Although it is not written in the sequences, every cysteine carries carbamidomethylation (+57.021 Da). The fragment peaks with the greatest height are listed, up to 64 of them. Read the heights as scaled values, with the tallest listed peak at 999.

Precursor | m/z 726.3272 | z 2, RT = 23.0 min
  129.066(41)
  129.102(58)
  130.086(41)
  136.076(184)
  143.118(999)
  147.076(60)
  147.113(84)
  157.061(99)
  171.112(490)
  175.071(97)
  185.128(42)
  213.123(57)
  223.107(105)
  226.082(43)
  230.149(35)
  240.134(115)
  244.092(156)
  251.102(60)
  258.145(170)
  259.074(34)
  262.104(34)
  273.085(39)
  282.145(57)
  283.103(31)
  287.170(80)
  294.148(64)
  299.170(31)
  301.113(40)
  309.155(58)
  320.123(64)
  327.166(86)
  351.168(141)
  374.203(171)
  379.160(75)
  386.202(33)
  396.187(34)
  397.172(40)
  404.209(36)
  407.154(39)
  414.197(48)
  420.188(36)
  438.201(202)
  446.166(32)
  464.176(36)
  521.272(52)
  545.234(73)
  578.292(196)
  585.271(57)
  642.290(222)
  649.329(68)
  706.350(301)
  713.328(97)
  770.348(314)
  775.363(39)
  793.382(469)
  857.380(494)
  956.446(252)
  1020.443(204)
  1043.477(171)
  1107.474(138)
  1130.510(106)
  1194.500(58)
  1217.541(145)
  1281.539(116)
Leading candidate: GISSSYSGAGFSGM[Oxidation]K (0.99)
Chemical formula: C61H94N16O23S
Mass error: +0.0 ppm
Intensity explained: 90%
Cleavages seen: 13 of 14
Annotated peaks: 147.113 -> y1, 294.148 -> y2, 351.168 -> y3, 438.201 -> y4, 585.271 -> y5, 642.290 -> y6, 713.328 -> y7, 770.348 -> y8, 857.380 -> y9, 1020.443 -> y10, 1107.474 -> y11, 1194.500 -> y12, 1281.539 -> y13, 171.112 -> b2, 258.145 -> b3, 129.102 -> y1-H2O, 130.086 -> y1-NH3, 287.170 -> y3-CH4SO, 374.203 -> y4-CH4SO, 420.188 -> y4-H2O, 521.272 -> y5-CH4SO, 578.292 -> y6-CH4SO, 649.329 -> y7-CH4SO, 706.350 -> y8-CH4SO, 793.382 -> y9-CH4SO, 956.446 -> y10-CH4SO, 1043.477 -> y11-CH4SO, 545.234 -> y11-H2O²⁺, 1130.510 -> y12-CH4SO, 1217.541 -> y13-CH4SO, 240.134 -> b3-H2O, 327.166 -> b4-H2O, 414.197 -> b5-H2O, 143.118 -> a2, 230.149 -> a3, 129.066 -> int. GA, 147.076 -> int. SS-CO, 157.061 -> int. SS-H2O, 175.071 -> int. SS, 223.107 -> int. SY-CO, 244.092 -> int. SSS-H2O, 251.102 -> int. SY, 262.104 -> int. SSS, 379.160 -> int. YSGA, 136.076 -> imm(Y)

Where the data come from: The sample was digested using trypsin. Setup: Q Exactive, HCD.